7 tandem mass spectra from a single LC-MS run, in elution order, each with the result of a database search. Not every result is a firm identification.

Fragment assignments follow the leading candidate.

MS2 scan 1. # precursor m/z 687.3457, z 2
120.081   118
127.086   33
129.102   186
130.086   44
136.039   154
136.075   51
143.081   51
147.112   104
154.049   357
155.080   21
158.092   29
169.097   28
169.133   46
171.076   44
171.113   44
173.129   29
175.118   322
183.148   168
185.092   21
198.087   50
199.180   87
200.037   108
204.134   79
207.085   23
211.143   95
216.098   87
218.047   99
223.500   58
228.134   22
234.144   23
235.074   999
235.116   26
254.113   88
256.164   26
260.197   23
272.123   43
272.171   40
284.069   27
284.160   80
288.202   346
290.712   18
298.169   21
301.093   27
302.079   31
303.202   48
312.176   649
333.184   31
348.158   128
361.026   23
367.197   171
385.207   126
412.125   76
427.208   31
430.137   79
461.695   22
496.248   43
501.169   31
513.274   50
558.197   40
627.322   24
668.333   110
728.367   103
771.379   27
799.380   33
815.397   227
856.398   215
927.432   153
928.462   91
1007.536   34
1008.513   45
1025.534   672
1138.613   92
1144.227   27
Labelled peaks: {"175.12": "y1", "312.18": "y2", "427.21": "y3", "627.32": "y5", "728.37": "y6", "815.40": "y7", "1025.53": "y9", "513.27": "y9^2", "1138.61": "y10", "235.07": "b2", "348.16": "b3", "158.09": "y1-17", "1007.54": "y9-18", "1008.51": "y9-17", "171.08": "b2-64", "284.16": "b3-64", "183.15": "int LP-28", "211.14": "int LP"}
Putative peptide: SM(+15.99)LPLSTSLDHR as its M+1 isotope - very high

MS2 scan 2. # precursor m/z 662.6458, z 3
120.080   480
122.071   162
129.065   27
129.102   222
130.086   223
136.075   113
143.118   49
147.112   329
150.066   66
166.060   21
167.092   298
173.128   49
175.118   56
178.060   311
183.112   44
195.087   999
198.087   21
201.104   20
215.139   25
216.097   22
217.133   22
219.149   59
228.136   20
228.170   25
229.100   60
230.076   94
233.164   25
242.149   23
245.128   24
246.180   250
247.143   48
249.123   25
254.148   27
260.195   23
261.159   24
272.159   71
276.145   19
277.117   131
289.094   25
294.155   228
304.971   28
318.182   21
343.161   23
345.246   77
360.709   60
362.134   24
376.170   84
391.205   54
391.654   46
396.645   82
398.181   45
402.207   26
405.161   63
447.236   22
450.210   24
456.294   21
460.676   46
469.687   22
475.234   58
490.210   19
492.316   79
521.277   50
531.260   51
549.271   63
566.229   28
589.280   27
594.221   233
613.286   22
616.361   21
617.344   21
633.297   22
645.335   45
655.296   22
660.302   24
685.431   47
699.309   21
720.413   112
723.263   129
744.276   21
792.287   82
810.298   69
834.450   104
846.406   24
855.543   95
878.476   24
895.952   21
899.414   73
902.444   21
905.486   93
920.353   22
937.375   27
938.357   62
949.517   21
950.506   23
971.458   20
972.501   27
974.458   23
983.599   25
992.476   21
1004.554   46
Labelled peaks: {"147.11": "y1", "246.18": "y2", "345.25": "y3", "173.13": "y3^2", "492.32": "y4", "720.41": "y6", "360.71": "y6^2", "878.48": "y8", "949.52": "y9", "195.09": "b2", "294.16": "b3", "594.22": "b5", "723.26": "b6", "362.13": "b6^2", "810.30": "b7", "938.36": "b8", "469.69": "b8^2", "129.10": "y1-18", "130.09": "y1-17", "228.17": "y2-18", "276.15": "b3-18", "792.29": "b7-18", "396.65": "b7-18^2", "920.35": "b8-18", "460.68": "b8-18^2", "167.09": "a2", "566.23": "a5", "129.07": "int AG", "198.09": "int SQ-18", "201.10": "int PM-28", "216.10": "int SQ", "219.15": "int VF-28", "229.10": "int PM", "247.14": "int VF", "376.17": "int PMF", "475.23": "int PMFV", "120.08": "immonium F"}
Putative peptide: GHVFEESQVAGTPMFVVK + an aluminium ion in place of three protons (+23.958 Da) (site open) - high

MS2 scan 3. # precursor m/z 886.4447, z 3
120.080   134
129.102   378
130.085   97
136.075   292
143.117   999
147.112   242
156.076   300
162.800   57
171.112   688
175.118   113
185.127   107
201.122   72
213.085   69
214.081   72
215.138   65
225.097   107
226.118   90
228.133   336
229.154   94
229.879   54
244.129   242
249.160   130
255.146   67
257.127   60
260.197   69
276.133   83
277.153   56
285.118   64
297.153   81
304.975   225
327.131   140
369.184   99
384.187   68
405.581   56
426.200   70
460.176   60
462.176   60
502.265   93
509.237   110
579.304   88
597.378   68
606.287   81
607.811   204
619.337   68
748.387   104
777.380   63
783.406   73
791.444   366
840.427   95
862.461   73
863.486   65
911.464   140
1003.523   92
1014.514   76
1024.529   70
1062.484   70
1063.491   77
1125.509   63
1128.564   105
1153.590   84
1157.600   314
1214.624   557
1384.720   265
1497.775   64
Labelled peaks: {"147.11": "y1", "260.20": "y2", "597.38": "y5", "791.44": "y7", "1003.52": "y9", "502.27": "y9^2", "1157.60": "y11", "579.30": "y11^2", "1214.62": "y12", "607.81": "y12^2", "1384.72": "y14", "1014.51": "y21^2", "1128.56": "y23^2", "171.11": "b2", "228.13": "b3", "129.10": "y1-18", "130.09": "y1-17", "297.15": "b4-18", "384.19": "b5-18", "143.12": "a2", "213.09": "int PN(+0.98)", "225.10": "int HS", "226.12": "int VGS-18", "244.13": "int VGS"}
Putative peptide: AVGSSPMGSSEGLLGLGPGPN(+0.98)GHSHLLK - high

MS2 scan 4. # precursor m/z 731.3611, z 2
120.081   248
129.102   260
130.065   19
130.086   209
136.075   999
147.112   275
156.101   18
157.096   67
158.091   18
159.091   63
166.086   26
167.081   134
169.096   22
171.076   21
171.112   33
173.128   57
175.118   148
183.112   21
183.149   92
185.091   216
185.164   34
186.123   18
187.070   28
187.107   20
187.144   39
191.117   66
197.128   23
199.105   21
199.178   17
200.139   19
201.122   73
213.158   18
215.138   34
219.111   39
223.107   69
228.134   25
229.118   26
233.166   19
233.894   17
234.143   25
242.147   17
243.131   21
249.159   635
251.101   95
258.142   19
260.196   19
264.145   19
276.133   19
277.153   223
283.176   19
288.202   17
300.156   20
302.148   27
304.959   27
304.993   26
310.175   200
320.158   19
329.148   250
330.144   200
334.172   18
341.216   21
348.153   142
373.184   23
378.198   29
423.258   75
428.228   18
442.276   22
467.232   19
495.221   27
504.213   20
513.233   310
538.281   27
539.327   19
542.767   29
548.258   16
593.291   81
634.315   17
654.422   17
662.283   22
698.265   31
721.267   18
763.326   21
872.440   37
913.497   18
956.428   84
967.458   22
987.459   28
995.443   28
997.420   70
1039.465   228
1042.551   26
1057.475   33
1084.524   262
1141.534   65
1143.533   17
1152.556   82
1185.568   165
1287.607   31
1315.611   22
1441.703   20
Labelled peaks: {"147.11": "y1", "310.18": "y2", "423.26": "y3", "872.44": "y7", "1084.52": "y9", "542.77": "y9^2", "1185.57": "y10", "593.29": "y10^2", "277.15": "b2", "378.20": "b3", "1039.47": "b9", "1152.56": "b10", "1315.61": "b11", "129.10": "y1-18", "130.09": "y1-17", "249.16": "a2", "1287.61": "a11", "171.11": "int TP-28", "187.14": "int IT-28", "197.13": "int IT-18", "199.11": "int TP", "215.14": "int IT", "242.15": "int QL", "251.10": "int D(+21.98)L", "136.08": "immonium Y"}
Putative peptide: YITPDQLADLYK plus a sodium ion in place of a proton (+21.982 Da), site not determined - high

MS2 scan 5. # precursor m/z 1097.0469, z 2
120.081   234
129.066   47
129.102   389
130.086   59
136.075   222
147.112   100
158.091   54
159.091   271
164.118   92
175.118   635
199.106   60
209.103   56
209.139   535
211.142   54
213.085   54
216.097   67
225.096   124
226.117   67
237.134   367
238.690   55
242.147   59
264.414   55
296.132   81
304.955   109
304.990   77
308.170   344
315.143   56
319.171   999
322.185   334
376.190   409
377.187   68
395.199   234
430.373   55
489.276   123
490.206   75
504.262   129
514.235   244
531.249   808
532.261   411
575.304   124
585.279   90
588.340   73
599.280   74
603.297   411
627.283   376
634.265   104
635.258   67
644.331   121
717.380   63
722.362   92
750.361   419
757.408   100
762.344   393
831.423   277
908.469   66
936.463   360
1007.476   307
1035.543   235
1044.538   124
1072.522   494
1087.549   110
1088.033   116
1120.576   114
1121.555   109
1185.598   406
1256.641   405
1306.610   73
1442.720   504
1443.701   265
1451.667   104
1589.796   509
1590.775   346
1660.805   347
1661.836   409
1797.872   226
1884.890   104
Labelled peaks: {"175.12": "y1", "319.17": "y3", "531.25": "y5", "644.33": "y6", "757.41": "y7", "1072.52": "y10", "1185.60": "y11", "1256.64": "y12", "1442.72": "y13", "1589.80": "y14", "1660.81": "y15", "1797.87": "y16", "1884.89": "y17", "308.17": "b3", "395.20": "b4", "532.26": "b5", "603.30": "b6", "750.36": "b7", "1007.48": "b9", "1120.58": "b10", "1306.61": "b12", "1661.84": "b15", "831.42": "b15^2", "158.09": "y1-17", "377.19": "b4-18", "585.28": "b6-18", "504.26": "a5", "575.30": "a6", "1087.55": "prec-18^2", "1088.03": "prec-17^2", "209.10": "int HA", "211.14": "int LP", "213.09": "int PD", "225.10": "int HS", "242.15": "int ALG", "296.13": "int SHA", "120.08": "immonium F", "159.09": "immonium W"}
Putative peptide: LGHSHAFWALGEELLPDSGR as its M+1 isotope - very high

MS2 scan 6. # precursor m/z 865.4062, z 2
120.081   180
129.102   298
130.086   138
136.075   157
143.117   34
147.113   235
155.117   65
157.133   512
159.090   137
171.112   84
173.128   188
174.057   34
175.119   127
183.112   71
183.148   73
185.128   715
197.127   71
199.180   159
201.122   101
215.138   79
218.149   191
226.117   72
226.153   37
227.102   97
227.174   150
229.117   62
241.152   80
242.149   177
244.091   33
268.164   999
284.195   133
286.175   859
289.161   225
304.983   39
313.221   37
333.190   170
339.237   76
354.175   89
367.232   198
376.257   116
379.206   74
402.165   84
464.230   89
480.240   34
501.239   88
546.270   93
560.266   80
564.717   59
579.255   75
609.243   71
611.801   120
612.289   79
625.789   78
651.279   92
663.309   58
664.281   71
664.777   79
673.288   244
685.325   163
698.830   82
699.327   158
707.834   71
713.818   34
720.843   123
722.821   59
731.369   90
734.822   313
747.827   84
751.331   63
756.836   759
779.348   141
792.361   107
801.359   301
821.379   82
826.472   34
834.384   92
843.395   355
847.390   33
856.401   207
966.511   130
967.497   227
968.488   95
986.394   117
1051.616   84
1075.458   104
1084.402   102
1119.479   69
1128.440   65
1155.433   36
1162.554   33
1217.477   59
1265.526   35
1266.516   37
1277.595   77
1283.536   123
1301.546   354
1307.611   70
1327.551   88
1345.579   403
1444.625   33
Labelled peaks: {"147.11": "y1", "218.15": "y2", "480.24": "y4", "1345.58": "y11", "673.29": "y11^2", "1444.63": "y12", "722.82": "y12^2", "185.13": "b2", "286.18": "b3", "129.10": "y1-18", "130.09": "y1-17", "201.12": "y2-17", "1327.55": "y11-18", "664.28": "y11-18^2", "664.78": "y11-17^2", "713.82": "y12-18^2", "821.38": "y14-17^2", "268.16": "b3-18", "367.23": "b4-18", "157.13": "a2", "856.40": "prec-18^2", "120.08": "immonium F"}
Putative peptide: ALTVPELTQQMFDAK, carrying a calcium ion in place of two protons (+37.947 Da) at an undetermined site - low

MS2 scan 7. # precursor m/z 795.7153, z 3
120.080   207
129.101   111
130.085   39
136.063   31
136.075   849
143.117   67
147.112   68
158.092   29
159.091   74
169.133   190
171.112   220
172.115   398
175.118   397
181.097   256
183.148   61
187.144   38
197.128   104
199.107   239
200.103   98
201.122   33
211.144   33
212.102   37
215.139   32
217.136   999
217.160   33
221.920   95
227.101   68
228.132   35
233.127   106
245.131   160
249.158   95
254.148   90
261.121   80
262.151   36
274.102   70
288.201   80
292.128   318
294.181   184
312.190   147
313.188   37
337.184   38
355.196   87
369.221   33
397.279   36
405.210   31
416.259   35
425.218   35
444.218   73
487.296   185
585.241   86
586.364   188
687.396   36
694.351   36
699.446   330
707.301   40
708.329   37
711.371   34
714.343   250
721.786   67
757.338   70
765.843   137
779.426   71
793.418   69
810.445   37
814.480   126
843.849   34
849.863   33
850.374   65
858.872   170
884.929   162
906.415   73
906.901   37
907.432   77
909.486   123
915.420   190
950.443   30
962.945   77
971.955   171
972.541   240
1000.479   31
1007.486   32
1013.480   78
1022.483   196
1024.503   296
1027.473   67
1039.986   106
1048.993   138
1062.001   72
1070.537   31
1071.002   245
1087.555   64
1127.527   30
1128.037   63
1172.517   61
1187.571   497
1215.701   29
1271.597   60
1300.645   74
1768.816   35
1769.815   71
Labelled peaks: {"175.12": "y1", "288.20": "y2", "416.26": "y3", "487.30": "y4", "586.36": "y5", "699.45": "y6", "814.48": "y7", "972.54": "y9", "1087.56": "y10", "858.87": "y16^2", "915.42": "y17^2", "971.96": "y18^2", "1022.48": "y19^2", "1071.00": "y20^2", "714.34": "y20^3", "245.13": "b2", "158.09": "y1-17", "1070.54": "y10-17", "849.86": "y16-18^2", "906.42": "y17-18^2", "906.90": "y17-17^2", "962.95": "y18-18^2", "1013.48": "y19-18^2", "1062.00": "y20-18^2", "425.22": "b4-18", "217.14": "a2", "143.12": "int VA-28", "171.11": "int VA", "181.10": "int PT-18", "183.15": "int LP-28", "187.14": "int TI-28", "197.13": "int TI-18", "199.11": "int PT", "200.10": "int AQ", "211.14": "int LP", "215.14": "int TI", "274.10": "int DSA", "292.13": "int AGY", "294.18": "int LPT-18", "312.19": "int LPT", "313.19": "int AQL", "136.08": "immonium Y"}
Putative peptide: MLPTIIADNAGYDSADLVAQLR and a calcium ion in place of two protons (+37.947 Da), position not fixed by the fragments - high

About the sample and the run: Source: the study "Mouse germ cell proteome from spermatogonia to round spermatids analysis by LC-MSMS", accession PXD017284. Sample source (organism): Mus musculus. Lysis in urea/thiourea/SDS buffer, DTT reduction, IAM alkylation, trypsin digestion; high-pH reversed-phase fractionation into five fractions; Ultimate 3000 nanoLC with Q Exactive HF data-dependent MS/MS. The sample: material: male germ cells; fraction: fraction 3. Protease for the digest: trypsin. Fragmentation was carried out by HCD, with Q Exactive HF as the instrument.